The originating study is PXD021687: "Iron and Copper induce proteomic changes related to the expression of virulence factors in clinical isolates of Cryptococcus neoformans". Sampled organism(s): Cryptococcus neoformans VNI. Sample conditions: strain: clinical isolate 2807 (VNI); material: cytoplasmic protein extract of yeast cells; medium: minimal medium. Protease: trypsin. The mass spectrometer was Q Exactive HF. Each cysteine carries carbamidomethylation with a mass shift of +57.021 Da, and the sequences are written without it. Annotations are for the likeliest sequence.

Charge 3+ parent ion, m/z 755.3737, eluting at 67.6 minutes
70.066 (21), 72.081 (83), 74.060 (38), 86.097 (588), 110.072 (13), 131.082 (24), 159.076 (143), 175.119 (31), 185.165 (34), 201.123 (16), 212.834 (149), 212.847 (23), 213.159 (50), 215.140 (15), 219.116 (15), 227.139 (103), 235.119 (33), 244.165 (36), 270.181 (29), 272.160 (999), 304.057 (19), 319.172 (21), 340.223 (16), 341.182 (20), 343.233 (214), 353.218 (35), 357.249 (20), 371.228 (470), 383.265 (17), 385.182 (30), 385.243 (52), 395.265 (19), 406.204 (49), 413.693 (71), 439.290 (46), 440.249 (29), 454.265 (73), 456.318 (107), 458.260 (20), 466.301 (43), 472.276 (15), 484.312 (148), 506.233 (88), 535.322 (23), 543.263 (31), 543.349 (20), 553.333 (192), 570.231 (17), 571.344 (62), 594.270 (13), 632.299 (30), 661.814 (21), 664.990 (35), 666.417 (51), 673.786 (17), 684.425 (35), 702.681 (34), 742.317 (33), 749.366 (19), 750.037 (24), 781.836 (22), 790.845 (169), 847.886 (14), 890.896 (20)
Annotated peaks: 70.066 P immonium, 72.081 V immonium, 74.060 a1, 86.097 L/I immonium, 110.072 H immonium, 131.082 a2, 159.076 b2, 175.119 y1, 185.165 int(LV-CO), 201.123 int(LS), 213.159 int(LV), 235.119 int(PH), 244.165 a3, 270.181 int(GLV), 272.160 b3, 319.172 y3, 343.233 a4, 353.218 b4-H2O, 371.228 b4, 383.265 int(GLVL), 385.182 y7²⁺, 406.204 y4, 413.693 y8²⁺, 456.318 a5, 466.301 b5-H2O, 484.312 b5, 506.233 y10²⁺, 543.263 y5, 543.349 a6, 553.333 b6-H2O, 570.231 int(PHGYD), 571.344 b6, 664.990 y19³⁺, 666.417 b7-H2O, 673.786 y13²⁺, 684.425 b7, 702.681 y20³⁺, 742.317 y14²⁺, 749.366 p-H2O³⁺, 781.836 y15-H2O²⁺, 790.845 y15²⁺, 890.896 y17²⁺
What it could be:
#1 TGLVLSLPHGYDGQGPEHSSGR (firm, 99%)
Modified residues: none | Calculated monoisotopic mass: 2263.0982 Da | Mass error: +0.5 ppm | Explained intensity: 85% | Cleavages seen: 15 of 21 | Organism: Cryptococcus neoformans | Measured neutral mass: 2263.099 Da